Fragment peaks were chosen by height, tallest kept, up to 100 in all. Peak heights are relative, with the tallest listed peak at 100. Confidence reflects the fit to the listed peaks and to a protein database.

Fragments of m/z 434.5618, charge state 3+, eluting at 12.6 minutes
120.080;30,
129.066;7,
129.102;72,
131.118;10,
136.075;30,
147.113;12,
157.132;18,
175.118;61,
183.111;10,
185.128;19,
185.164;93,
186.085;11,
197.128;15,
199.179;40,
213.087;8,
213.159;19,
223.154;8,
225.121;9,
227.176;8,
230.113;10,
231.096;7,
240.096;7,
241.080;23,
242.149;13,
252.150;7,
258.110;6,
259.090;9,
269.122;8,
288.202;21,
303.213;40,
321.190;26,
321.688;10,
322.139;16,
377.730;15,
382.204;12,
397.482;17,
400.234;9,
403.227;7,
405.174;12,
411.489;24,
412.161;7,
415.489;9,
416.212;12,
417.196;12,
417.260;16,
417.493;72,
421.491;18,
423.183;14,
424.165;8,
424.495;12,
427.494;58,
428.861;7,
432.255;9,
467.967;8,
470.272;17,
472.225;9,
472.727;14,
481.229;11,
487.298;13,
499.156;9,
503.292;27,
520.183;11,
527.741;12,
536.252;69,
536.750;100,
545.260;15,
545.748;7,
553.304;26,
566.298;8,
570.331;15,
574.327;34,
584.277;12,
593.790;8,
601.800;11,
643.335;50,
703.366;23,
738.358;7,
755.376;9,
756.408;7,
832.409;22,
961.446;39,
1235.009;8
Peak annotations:
175.118	y1 +R
303.213	y2 +K
432.255	y3 +E
503.292	y4 +A
252.150	y4²⁺
574.327	y5 +A
703.366	y6 +E
832.409	y7 +E
961.446	y8 +E
481.229	y8²⁺
545.260	y9²⁺ +Q
601.800	y10²⁺ +L
213.159	b2 +VL
472.225	y8-H2O²⁺
536.252	y9-H2O²⁺
536.750	y9-NH3²⁺
185.164	a2
Shortlist:
1. VLQEEEAAEKR | 0.99
Molecular formula: C54H92N16O21 | Theoretical neutral mass: 1300.6623 Da | Cleavages seen: 10 of 10 | Taxon: Caenorhabditis elegans | Order not shown by the fragments: none

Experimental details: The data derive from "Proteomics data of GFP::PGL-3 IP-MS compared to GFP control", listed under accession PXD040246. The sample under study is from Caenorhabditis elegans. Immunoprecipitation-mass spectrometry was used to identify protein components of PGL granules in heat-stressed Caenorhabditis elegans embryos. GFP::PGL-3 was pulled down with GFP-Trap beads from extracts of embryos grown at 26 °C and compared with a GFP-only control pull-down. Sample conditions: material: embryos; treatment: heat stress (26 °C); extract: GFP-Trap immunoprecipitation. Protease: trypsin. How were the spectra acquired? On Orbitrap Exploris 480, using HCD.